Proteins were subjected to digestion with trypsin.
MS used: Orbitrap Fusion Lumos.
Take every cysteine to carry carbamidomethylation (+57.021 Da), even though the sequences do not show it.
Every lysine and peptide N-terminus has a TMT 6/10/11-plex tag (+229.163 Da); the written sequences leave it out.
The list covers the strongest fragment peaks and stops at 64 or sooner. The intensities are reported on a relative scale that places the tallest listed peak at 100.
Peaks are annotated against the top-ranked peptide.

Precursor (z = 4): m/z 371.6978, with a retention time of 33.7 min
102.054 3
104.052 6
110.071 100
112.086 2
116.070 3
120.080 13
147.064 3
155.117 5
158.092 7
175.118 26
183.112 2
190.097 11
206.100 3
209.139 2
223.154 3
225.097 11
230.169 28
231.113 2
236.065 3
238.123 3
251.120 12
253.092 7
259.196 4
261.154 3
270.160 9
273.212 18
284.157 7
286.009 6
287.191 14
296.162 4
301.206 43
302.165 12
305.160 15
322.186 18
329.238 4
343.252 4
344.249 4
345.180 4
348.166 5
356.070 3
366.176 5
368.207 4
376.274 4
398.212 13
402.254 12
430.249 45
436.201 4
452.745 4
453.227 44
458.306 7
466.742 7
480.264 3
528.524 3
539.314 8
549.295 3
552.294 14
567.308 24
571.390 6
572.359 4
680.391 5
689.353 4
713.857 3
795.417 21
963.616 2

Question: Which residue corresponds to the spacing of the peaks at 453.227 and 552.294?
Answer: The difference is 99.067, which corresponds to valine (V), residue mass 99.068.

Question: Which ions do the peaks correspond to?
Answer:
110.07 → imm H
430.25 → b2
453.23 → y3
301.21 → b1
230.17 → whole tag
175.12 → y1
567.31 → b3
795.42 → b5
322.19 → y2
273.21 → a1
305.16 → y2-17
552.29 → y4
120.08 → imm F
398.21 → b5^2+
402.25 → a2
225.10 → DH-28 internal
539.31 → a3
253.09 → DH internal
284.16 → b3^2+
158.09 → y1-17
466.74 → b6^2+
104.05 → imm M
366.18 → HLD internal
680.39 → b4
689.35 → y5
345.18 → y5^2+
436.20 → y3-17
102.05 → imm E
549.30 → b3-18
112.09 → imm R-17
231.11 → VM internal

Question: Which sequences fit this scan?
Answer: AEHLDHVMFR (prob. 0.99)

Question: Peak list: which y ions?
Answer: y1, y2, y3, y4 and y5.